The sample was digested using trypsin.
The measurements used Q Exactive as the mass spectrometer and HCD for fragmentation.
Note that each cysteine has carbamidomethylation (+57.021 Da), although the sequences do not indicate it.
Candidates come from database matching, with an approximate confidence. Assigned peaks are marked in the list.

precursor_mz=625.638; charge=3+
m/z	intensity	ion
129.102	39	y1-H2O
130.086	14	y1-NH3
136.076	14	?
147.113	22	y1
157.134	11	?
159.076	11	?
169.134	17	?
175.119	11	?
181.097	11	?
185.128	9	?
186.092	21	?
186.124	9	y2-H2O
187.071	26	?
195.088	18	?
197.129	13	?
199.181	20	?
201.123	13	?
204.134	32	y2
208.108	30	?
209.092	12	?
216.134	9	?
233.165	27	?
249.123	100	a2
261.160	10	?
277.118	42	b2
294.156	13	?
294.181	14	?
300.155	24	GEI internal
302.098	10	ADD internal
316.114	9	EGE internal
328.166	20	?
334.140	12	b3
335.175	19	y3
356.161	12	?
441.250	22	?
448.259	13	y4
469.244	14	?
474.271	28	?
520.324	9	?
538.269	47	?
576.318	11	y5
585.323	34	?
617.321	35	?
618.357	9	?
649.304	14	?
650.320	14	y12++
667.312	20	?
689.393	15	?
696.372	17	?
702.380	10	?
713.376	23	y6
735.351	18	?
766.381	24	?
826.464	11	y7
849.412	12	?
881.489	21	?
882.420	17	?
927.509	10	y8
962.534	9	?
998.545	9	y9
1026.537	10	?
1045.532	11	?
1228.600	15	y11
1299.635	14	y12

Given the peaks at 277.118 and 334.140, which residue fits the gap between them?
For a gap of 57.022, the match is glycine (G), with residue mass 57.021.

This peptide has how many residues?
Residue count: 17.

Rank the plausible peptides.
FEGEIADDATLHQLMGK
Confidence: firm
Probable co-eluting peptide: QPFLVEPM[Oxidation]FK, 2+, precursor 626.33. Ions: y2 294.181, y4 538.269, y5 667.312, y6 766.381, y8 1026.537